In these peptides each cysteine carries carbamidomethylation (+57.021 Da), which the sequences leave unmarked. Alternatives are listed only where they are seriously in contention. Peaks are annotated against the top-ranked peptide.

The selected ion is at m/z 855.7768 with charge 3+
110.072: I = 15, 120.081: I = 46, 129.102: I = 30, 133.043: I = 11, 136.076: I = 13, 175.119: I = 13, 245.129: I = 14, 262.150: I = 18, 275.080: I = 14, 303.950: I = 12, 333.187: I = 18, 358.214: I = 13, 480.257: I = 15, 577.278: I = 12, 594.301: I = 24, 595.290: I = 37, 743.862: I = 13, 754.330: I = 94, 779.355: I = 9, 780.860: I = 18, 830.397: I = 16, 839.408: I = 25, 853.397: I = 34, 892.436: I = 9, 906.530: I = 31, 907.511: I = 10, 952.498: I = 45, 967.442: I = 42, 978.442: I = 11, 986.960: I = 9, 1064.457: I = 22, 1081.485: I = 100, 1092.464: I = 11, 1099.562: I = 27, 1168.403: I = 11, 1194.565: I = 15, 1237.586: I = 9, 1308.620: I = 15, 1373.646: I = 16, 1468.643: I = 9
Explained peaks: 906.530 is y8 | 577.278 is b5 | 1237.586 is b11 | 780.860 is b13²⁺ | 830.397 is b14²⁺ | 129.102 is y1-H2O | 110.072 is imm H | 120.081 is imm F | 136.076 is imm Y
Candidates, best first:
#1 GSERFPETGYLWHVPLTFITSK	uncertain
Precursor neutral mass: 2564.309 Da
Apparently also in the isolation window: KFSTMPFLFCNINNVCNFASR, charge 3, m/z 856.41; its peaks: 175.119 is y1 | 262.150 is y2 | 333.187 is y3 | 480.257 is y4 | 594.301 is y5 | 595.290 is b5 | 754.330 is y6 | 839.408 is b7 | 853.397 is y7 | 952.498 is b8 | 967.442 is y8 | 1081.485 is y9 | 1099.562 is b9 | 1194.565 is y10 | 1308.620 is y11 | 1373.646 is b11 | 1468.643 is y12

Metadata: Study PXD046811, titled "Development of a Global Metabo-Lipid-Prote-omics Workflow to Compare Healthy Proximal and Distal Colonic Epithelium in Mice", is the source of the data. Biological source: Mus musculus. Sample details: genotype: wild type; health: healthy. Enzymatic digestion was performed using trypsin. The instrument was Q Exactive HF-X, and the fragmentation method was HCD.